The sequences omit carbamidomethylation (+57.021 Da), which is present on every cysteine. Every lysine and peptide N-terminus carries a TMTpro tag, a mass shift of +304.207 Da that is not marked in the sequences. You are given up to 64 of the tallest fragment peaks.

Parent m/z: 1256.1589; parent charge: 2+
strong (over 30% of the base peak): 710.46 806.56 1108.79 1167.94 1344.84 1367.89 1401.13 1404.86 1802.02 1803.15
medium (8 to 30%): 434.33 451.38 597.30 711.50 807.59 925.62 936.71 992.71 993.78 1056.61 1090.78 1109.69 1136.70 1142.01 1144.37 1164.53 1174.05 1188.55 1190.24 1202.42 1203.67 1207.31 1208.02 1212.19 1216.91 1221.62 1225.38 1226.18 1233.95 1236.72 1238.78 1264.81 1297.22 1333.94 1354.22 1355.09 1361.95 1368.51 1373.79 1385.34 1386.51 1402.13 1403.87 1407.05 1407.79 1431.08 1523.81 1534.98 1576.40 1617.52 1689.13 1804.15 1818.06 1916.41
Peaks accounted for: [(434.33, "b1"), (451.38, "y1"), (597.30, "b2"), (710.46, "b3"), (711.50, "b3 isotope"), (806.56, "y4-H2O"), (925.62, "y5"), (936.71, "b5"), (1056.61, "y6"), (1090.78, "b7-H2O"), (1108.79, "b7"), (1109.69, "b7 isotope"), (1238.78, "y8-H2O"), (1403.87, "y9"), (1802.02, "y13")]
Best candidate: EYLPEGDFSIMTEMLK
Chance of being right: 99%
Elemental formula: C101[13C]14H181N19[15N]4O34S2
Share of listed intensity explained: 30%
Species: Homo sapiens
Observed mass: 2510.303 Da

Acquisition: The biological material was derived from Homo sapiens. Human cancer cells treated with alkynylated stereoprobes; labelled proteins enriched and analysed by multiplexed chemoproteomic LC-MS/MS on Orbitrap Fusion/Eclipse. Conditions of this sample: strain: Ramos; material: cells. Proteolysis: trypsin. How were the ions fragmented? By CID. Fragment m/z values are accurate only to about 0.5.